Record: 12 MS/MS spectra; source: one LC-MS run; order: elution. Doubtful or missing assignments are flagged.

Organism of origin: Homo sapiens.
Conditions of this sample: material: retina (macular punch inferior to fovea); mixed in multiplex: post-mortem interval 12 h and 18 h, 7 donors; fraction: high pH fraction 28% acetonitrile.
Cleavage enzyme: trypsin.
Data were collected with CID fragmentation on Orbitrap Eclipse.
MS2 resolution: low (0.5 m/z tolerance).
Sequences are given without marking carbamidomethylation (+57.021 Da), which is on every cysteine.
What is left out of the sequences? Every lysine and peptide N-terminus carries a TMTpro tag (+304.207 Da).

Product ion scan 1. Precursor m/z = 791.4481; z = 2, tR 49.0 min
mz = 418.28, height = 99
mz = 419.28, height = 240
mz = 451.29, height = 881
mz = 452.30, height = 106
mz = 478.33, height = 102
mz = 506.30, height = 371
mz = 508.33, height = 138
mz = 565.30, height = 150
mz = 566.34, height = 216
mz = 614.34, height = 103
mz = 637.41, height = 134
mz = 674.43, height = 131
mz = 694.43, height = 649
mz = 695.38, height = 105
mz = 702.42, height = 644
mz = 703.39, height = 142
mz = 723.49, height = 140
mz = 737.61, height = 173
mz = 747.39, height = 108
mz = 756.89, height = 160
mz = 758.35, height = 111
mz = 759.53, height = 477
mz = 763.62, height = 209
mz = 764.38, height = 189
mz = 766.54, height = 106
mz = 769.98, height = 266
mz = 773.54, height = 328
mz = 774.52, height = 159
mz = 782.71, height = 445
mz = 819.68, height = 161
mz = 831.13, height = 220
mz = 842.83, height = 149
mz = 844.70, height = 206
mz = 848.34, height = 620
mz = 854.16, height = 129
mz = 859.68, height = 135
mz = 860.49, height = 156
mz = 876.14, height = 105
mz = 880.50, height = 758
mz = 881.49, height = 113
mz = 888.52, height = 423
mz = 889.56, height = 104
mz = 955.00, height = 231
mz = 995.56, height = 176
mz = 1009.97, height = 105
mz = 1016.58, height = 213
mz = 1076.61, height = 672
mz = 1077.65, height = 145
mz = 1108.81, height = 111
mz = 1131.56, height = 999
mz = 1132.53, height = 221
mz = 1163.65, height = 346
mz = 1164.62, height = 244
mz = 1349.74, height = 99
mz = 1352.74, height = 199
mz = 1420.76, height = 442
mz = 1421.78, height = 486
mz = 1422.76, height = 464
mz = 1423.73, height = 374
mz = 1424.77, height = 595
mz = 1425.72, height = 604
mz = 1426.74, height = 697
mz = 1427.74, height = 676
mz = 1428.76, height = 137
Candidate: NSPVWGADK, 0.99
Ion assignments:
mz,ion
419.28,b1
451.29,y1
452.30,y1 iso1
478.33,a2
506.30,b2
566.34,y2
637.41,y3
674.43,a4
694.43,y4
695.38,y4 iso1
702.42,b4
703.39,b4 iso1
782.71,prec-H2O²⁺
860.49,a5
880.50,y5
881.49,y5 iso1
888.52,b5
889.56,b5 iso1
1016.58,b7
1076.61,y7
1077.65,y7 iso1
1131.56,b8
1132.53,b8 iso1
1163.65,y8
1164.62,y8 iso1

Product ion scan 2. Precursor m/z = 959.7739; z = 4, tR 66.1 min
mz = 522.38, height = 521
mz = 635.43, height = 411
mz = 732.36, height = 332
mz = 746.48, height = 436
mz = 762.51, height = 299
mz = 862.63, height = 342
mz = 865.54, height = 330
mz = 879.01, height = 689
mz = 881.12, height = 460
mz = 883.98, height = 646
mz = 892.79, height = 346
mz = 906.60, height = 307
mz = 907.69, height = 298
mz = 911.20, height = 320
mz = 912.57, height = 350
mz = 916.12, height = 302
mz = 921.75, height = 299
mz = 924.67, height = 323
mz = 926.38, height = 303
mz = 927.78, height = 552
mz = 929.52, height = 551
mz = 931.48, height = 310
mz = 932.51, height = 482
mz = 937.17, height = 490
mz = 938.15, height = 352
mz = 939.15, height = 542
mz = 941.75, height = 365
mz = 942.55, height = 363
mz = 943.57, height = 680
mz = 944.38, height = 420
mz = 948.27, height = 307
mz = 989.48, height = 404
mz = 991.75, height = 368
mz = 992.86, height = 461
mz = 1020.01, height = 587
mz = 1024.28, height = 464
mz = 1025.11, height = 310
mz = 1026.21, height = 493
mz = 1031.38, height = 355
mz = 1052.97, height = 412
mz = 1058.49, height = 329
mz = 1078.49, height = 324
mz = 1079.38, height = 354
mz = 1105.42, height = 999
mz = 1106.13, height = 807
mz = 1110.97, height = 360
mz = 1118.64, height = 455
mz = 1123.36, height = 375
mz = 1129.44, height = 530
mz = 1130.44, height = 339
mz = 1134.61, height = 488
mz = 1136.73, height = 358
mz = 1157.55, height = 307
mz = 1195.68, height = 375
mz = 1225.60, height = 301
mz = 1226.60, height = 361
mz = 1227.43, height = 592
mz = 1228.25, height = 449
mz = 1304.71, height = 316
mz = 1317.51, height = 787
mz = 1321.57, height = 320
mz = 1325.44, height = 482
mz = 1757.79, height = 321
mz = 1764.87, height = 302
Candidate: MPNVPNTQPAIM[+15.9949]KPTEEHPAYTQIAK picked at isotope +1, 0.90
Ion assignments:
mz,ion
522.38,y2
635.43,y3
746.48,b4
883.98,y18³⁺
1024.28,b13²⁺
1058.49,b7
1110.97,y14²⁺
1123.36,b15²⁺
1195.68,y8
1325.44,y18²⁺

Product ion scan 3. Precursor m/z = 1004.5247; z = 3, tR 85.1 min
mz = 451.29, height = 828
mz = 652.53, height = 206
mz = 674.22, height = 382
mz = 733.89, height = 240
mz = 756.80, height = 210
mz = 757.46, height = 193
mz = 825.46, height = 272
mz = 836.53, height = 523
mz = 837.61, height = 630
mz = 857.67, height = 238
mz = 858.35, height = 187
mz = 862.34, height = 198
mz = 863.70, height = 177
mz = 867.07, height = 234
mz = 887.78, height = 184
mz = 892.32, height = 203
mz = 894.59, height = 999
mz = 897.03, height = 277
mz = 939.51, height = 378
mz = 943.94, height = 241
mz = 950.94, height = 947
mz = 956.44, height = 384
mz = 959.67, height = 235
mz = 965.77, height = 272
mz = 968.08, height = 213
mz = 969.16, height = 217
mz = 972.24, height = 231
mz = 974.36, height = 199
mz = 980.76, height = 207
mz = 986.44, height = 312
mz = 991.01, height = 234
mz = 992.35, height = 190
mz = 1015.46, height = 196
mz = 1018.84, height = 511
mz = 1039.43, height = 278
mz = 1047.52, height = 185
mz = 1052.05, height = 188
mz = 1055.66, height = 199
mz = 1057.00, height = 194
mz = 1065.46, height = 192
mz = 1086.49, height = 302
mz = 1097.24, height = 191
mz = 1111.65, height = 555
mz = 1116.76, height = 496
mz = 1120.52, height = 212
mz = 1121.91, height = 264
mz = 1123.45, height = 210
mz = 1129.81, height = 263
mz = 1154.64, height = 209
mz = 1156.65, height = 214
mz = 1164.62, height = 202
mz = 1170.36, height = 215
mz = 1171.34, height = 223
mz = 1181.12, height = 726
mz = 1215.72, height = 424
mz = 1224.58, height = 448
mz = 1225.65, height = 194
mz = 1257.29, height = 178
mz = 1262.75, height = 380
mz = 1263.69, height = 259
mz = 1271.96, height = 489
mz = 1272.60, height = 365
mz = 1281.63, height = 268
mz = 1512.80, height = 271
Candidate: SVDETTQ[+0.9840]AM[+15.9949]AFDGIIFQGQSLK, 0.25 / SVDETTQAM[+15.9949]AFDGIIFQ[+0.9840]GQSLK, 0.10 / SVDETTQAM[+15.9949]AFDGIIFQGQ[+0.9840]SLK, 0.05 / none of these, 0.60
The site of the modification is ambiguous.
Ion assignments under the best match:
mz,ion
451.29,y1
836.53,y5
894.59,b14²⁺
950.94,b15²⁺
1015.46,b16-H2O²⁺
1111.65,y7
1120.52,b8-NH3
1181.12,b19²⁺
1215.72,b20-H2O²⁺
1224.58,b20²⁺ or y8

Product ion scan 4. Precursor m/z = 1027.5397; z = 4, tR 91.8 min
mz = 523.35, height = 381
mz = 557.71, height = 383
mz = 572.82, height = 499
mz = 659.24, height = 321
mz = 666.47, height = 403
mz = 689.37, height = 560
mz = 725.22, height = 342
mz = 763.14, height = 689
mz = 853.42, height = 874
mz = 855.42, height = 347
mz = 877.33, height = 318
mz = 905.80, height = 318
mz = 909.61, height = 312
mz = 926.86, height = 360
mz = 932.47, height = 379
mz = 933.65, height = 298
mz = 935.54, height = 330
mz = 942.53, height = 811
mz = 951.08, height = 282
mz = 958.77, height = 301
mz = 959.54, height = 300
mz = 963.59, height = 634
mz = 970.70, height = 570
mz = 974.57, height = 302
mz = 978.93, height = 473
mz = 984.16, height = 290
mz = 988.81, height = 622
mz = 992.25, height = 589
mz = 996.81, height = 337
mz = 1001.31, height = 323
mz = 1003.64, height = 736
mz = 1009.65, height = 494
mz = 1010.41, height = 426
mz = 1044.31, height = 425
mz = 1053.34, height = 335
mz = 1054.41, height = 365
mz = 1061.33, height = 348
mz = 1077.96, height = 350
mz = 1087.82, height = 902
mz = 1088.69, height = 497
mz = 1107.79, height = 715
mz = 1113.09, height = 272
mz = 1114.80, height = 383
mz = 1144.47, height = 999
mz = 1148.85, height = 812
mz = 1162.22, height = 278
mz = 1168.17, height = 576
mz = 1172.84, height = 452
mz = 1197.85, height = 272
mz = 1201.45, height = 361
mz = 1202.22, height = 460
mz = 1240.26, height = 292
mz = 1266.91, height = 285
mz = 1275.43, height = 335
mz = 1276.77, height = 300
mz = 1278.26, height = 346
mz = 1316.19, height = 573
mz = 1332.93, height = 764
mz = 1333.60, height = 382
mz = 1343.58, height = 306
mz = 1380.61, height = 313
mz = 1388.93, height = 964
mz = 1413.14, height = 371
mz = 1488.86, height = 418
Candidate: GIDVEQVSVVINFDLPVDKDGNPDNETYLHR picked at isotope +1, 0.65 / GIDVEQVSVVINFDLPVDKDGN[+0.9840]PDNETYLHR, 0.10 / none of these, 0.25
A deamidated peptide is hard to tell from a heavier isotope of the unmodified one.
Ion assignments under the best match:
mz,ion
689.37,y5 or b4
932.47,y7
1054.41,y25³⁺
1087.82,y16²⁺
1144.47,y9
1201.45,y18²⁺
1266.91,y19-NH3²⁺
1275.43,y19²⁺
1388.93,y21²⁺

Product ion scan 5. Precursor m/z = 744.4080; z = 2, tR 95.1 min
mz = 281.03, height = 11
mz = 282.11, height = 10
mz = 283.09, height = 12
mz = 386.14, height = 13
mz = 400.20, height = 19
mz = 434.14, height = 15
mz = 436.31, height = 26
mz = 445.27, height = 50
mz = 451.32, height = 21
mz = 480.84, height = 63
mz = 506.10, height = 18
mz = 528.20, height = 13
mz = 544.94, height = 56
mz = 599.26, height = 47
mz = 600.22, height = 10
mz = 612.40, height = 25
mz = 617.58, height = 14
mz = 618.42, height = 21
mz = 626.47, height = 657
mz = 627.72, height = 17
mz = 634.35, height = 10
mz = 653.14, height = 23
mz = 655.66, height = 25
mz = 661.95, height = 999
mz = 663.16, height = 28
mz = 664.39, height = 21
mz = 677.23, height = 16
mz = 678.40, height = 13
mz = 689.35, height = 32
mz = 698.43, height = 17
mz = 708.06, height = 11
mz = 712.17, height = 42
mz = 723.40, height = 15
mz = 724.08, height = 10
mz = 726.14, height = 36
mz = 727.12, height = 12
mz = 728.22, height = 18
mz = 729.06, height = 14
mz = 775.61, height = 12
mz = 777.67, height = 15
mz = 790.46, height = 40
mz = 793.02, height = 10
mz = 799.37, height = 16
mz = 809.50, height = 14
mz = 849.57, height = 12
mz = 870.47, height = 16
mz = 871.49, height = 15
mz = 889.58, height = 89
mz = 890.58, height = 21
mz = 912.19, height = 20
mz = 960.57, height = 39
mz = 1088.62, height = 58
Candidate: DVVATVAQYAF, 0.90
Ion assignments:
mz,ion
599.26,y5
600.22,y5 iso1
618.42,b3
689.35,b4
790.46,b5
889.58,b6
890.58,b6 iso1
960.57,b7
1088.62,b8

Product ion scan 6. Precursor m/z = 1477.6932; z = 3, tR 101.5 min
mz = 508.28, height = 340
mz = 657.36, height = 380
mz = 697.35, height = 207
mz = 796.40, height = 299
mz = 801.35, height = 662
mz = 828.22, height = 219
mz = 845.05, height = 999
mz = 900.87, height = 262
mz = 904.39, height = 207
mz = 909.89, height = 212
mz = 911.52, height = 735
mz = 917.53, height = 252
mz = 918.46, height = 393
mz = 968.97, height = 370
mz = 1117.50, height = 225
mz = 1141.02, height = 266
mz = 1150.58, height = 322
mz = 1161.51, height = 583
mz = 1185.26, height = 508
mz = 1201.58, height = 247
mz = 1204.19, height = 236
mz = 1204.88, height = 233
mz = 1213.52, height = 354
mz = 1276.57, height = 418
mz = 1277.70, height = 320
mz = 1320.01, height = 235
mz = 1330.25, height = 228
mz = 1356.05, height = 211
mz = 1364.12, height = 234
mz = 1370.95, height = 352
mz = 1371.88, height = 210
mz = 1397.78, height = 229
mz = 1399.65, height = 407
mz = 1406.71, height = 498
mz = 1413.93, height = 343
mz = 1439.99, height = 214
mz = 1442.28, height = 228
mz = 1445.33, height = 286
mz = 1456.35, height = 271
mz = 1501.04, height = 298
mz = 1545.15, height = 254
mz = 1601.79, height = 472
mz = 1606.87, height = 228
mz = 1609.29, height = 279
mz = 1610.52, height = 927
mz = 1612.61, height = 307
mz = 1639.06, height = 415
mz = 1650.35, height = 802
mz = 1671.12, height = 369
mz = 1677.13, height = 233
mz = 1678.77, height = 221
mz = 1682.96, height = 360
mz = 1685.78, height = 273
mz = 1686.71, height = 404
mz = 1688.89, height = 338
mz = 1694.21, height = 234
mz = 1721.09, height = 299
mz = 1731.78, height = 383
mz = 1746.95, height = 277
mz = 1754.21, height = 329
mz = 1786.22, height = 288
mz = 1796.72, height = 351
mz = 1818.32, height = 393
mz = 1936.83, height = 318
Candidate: SYAQSQGWWTGEGEFNFSEVFSPVEDHLDCGAGK picked at isotope +1, 0.60 / SYAQSQGWWTGEGEFN[+0.9840]FSEVFSPVEDHLDCGAGK, 0.10 / SYAQ[+0.9840]SQGWWTGEGEFNFSEVFSPVEDHLDCGAGK, 0.05 / SYAQSQ[+0.9840]GWWTGEGEFNFSEVFSPVEDHLDCGAGK, 0.05 / none of these, 0.20
Ion assignments under the best match:
mz,ion
508.28,y2
796.40,y5
801.35,y12²⁺
845.05,y13²⁺
911.52,y6
918.46,y14²⁺
1161.51,y8
1276.57,y9
1277.70,y9 iso1
1364.12,y22-H2O²⁺
1601.79,y12
1685.78,b12
1688.89,y13
1731.78,y28²⁺
1786.22,y29-H2O²⁺
1818.32,b29²⁺

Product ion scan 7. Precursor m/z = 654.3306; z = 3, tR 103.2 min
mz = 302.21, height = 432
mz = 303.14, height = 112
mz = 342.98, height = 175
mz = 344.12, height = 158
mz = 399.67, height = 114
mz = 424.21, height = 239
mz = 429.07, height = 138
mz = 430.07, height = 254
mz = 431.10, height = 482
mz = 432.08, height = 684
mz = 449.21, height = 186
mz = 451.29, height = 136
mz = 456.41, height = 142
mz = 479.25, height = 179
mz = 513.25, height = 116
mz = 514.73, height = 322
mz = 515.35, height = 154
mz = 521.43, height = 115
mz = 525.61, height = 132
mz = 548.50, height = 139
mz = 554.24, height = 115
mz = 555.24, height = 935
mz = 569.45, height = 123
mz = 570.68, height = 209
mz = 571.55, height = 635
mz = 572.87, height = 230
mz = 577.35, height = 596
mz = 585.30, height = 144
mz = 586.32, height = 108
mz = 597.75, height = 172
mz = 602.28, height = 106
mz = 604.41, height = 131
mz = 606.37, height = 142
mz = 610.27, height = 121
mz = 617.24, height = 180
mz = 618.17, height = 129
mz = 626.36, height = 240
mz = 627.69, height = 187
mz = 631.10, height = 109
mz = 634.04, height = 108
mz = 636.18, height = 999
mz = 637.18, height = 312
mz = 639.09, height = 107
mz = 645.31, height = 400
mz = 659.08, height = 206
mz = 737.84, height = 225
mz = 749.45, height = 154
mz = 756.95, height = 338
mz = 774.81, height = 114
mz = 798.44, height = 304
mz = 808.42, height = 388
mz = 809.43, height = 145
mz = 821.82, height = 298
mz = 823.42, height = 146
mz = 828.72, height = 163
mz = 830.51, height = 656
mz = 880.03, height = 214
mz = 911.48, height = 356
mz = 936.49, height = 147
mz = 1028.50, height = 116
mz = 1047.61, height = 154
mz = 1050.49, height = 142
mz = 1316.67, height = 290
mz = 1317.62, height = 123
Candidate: TYNDLNQYPVFPW, 0.90
Ion assignments:
mz,ion
302.21,y2
449.21,y3
513.25,b6²⁺
569.45,b2
577.35,b7²⁺
645.31,y5
659.08,b8²⁺
756.95,b10²⁺
798.44,b4
808.42,y6
809.43,y6 iso1
830.51,b11²⁺
911.48,b5
936.49,y7
1050.49,y8
1316.67,b8
1317.62,b8 iso1

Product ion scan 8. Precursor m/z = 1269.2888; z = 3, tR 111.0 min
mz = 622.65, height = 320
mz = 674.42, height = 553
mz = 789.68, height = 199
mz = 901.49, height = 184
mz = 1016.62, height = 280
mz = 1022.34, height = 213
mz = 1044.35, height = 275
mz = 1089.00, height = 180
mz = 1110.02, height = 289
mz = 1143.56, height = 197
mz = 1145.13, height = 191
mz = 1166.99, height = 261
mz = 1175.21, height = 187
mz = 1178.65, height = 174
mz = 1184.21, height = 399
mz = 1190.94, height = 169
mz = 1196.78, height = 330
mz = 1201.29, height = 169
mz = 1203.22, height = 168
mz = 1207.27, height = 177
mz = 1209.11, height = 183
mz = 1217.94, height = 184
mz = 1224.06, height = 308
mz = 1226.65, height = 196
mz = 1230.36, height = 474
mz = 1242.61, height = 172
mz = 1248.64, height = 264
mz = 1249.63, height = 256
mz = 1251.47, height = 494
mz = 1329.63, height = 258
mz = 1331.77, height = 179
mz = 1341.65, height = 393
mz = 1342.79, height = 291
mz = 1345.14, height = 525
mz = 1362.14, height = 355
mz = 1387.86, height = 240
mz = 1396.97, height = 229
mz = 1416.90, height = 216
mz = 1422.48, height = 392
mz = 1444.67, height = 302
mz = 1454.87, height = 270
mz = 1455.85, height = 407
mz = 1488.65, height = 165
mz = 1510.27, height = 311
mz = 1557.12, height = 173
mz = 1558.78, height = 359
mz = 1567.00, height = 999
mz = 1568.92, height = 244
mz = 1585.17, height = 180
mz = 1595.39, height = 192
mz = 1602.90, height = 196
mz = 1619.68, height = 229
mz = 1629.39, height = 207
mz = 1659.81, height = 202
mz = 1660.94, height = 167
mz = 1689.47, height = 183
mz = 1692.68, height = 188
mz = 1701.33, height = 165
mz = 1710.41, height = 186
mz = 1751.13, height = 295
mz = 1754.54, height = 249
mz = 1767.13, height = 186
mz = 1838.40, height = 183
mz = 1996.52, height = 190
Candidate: GFDPFM[+15.9949]NLVIDECVEMATSGQQN[+0.9840]NIGMVVIR, 0.70 / GFDPFM[+15.9949]NLVIDECVEMATSGQ[+0.9840]QNNIGMVVIR, 0.05 / GFDPFM[+15.9949]NLVIDECVEMATSGQQNN[+0.9840]IGMVVIR, 0.05 / none of these, 0.20
Ion assignments under the best match:
mz,ion
674.42,y6
901.49,y8
1016.62,y9
1044.35,b15²⁺
1145.13,b17²⁺
1224.06,y22-H2O²⁺
1230.36,b19-H2O²⁺
1242.61,b8
1329.63,y12
1331.77,b21²⁺
1341.65,b9
1342.79,b9 iso1
1454.87,b10
1510.27,b24²⁺
1567.00,b25²⁺
1595.39,b26²⁺
1701.33,b28-H2O²⁺
1710.41,b28²⁺

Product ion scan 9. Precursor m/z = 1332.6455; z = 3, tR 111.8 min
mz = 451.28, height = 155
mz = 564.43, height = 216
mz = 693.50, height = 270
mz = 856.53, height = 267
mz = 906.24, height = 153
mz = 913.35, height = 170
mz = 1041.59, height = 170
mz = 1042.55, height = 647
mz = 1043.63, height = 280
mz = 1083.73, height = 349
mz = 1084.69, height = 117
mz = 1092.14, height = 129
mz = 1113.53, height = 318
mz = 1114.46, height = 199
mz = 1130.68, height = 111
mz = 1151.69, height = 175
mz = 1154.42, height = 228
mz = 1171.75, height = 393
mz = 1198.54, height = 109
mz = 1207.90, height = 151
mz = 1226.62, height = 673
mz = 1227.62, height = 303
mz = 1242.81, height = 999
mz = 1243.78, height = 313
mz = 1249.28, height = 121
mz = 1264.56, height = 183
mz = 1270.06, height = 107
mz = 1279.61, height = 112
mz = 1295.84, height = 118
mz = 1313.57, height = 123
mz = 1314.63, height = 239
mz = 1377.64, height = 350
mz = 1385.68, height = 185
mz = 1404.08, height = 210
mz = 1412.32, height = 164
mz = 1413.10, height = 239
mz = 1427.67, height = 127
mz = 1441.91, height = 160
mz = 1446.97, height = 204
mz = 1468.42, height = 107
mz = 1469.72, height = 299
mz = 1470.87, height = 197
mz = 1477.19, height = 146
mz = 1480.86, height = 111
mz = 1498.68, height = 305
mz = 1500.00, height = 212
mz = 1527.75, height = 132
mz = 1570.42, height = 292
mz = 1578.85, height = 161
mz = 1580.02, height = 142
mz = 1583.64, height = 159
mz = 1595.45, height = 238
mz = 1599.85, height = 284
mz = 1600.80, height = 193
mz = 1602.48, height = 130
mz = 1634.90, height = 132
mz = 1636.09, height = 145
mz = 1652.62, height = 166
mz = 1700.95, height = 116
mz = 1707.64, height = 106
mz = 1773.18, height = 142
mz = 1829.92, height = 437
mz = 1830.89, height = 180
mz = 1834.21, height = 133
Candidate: IN[+0.9840]GCYEALSGGATTEGFEDFTGGIAEWYELK picked at isotope +1, 0.90
Ion assignments:
mz,ion
451.28,y1
564.43,y2
693.50,y3
856.53,y4
913.35,b5
1042.55,y5 or b6
1083.73,y16²⁺
1113.53,b7
1114.46,b7 iso1
1130.68,b19-H2O²⁺
1171.75,y6
1198.54,y18²⁺ or a8
1226.62,b8
1227.62,b8 iso1
1242.81,y7
1243.78,y7 iso1
1249.28,y19²⁺
1313.57,b9
1413.10,b25²⁺ or y9
1427.67,b11
1441.91,y24²⁺
1468.42,b26-H2O²⁺ or y25-H2O²⁺
1469.72,y10
1470.87,y10 iso1
1477.19,b26²⁺ or y25²⁺
1480.86,b12-H2O
1498.68,b12
1570.42,b27²⁺
1599.85,b13
1600.80,b13 iso1
1700.95,b14 or y12-NH3
1773.18,b30²⁺
1829.92,b15
1830.89,b15 iso1

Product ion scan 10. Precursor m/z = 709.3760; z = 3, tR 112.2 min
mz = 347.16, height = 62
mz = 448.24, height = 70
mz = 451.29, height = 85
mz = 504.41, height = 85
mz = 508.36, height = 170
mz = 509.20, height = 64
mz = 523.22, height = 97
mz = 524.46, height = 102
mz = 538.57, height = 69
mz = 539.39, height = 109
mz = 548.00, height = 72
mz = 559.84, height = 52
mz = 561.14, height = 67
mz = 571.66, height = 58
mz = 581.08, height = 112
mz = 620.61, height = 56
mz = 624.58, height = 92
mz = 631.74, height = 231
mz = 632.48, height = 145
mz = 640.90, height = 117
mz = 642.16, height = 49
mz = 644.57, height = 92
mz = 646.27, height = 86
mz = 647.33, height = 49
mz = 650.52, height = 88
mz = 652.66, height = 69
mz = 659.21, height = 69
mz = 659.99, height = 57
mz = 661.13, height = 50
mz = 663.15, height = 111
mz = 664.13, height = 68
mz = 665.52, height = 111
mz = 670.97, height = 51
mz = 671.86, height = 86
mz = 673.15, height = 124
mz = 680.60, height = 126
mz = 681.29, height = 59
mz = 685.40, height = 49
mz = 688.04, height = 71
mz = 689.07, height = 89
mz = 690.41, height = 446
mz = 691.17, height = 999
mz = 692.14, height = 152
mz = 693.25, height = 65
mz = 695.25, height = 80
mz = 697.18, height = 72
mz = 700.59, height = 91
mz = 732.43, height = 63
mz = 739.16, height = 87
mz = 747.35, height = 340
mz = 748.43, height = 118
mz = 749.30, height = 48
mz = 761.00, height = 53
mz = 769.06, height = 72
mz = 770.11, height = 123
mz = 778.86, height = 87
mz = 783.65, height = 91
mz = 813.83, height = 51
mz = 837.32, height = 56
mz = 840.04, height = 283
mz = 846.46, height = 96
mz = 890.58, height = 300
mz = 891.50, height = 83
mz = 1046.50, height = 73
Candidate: AFELELSWVGELTN[+0.9840]GR, 0.90
Ion assignments:
mz,ion
347.16,y3
448.24,y4
523.22,b2
640.90,b8²⁺
690.41,y6 or b9²⁺
747.35,y7
748.43,y7 iso1
783.65,b11²⁺
840.04,b12²⁺
846.46,y8
890.58,b13²⁺

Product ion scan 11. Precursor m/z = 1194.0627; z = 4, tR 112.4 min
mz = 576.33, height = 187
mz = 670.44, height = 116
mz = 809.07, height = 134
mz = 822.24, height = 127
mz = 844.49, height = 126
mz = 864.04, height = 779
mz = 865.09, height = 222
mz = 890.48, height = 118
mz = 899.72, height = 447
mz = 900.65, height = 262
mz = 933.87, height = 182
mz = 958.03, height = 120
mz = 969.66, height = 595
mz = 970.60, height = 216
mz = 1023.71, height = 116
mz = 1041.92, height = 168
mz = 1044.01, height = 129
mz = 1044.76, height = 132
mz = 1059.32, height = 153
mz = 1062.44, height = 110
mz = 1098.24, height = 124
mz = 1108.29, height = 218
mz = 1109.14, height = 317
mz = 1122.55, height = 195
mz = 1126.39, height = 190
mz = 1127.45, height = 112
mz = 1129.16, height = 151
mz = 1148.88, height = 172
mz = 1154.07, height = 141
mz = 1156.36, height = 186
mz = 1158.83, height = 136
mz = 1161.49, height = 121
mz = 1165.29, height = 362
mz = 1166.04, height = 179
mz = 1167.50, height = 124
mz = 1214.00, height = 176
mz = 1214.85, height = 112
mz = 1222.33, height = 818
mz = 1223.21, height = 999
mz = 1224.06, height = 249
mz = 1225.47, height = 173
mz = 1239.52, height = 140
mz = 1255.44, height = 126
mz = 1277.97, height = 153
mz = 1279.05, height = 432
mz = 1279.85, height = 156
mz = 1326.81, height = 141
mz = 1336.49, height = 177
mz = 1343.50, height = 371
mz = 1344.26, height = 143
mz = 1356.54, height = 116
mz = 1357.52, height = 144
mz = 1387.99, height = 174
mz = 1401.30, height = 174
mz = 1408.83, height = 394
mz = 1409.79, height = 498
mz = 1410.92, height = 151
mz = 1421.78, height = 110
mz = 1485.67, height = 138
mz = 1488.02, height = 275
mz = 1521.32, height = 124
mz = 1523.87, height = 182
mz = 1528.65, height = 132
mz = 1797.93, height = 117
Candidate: TVFVEDMTEEQLASAMELPCGLTNLGNTCYMNATVQCIR picked at isotope +2, 0.85 / none of these, 0.15
Ion assignments:
mz,ion
576.33,y4
844.49,y14²⁺
864.04,b12²⁺
899.72,b13²⁺
958.03,y16²⁺
1126.39,b7
1127.45,b7 iso1
1165.29,b18²⁺ or y20-NH3²⁺
1222.33,y21²⁺
1255.44,y10
1279.05,y22²⁺
1343.50,y23²⁺
1356.54,b9
1408.83,y24²⁺
1485.67,b10
1488.02,y26²⁺
1797.93,b13

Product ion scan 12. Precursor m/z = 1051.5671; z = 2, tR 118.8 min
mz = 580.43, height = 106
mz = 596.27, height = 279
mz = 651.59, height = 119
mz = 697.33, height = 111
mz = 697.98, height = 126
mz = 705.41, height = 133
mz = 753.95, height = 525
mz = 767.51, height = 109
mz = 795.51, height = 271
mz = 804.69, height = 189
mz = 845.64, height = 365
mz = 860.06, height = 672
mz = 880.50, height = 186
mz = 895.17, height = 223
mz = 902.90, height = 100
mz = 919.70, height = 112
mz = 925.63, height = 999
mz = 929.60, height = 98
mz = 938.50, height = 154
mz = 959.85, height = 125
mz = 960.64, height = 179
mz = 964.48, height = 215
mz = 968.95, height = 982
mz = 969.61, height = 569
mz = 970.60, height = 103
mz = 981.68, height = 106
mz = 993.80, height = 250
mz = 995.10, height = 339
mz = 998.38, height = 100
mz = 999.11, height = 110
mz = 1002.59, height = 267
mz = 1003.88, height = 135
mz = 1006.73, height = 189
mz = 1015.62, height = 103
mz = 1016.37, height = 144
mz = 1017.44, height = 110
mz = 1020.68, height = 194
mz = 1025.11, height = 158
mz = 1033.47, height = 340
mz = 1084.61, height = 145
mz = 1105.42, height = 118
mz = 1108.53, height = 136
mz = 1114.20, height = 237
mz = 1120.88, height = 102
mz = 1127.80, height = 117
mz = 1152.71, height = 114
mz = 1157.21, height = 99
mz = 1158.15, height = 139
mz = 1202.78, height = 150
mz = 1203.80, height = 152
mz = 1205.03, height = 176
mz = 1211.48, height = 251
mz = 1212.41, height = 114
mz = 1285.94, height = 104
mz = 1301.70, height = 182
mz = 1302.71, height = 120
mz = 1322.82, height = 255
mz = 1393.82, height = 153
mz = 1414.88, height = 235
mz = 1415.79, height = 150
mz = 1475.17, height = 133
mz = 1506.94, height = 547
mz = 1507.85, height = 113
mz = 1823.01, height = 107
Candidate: DFSLILDDVAITELSF, 0.90
Ion assignments:
mz,ion
596.27,y5
767.51,b4
880.50,b5
993.80,b6
1108.53,b7
1322.82,b9
1393.82,b10
1506.94,b11
1507.85,b11 iso1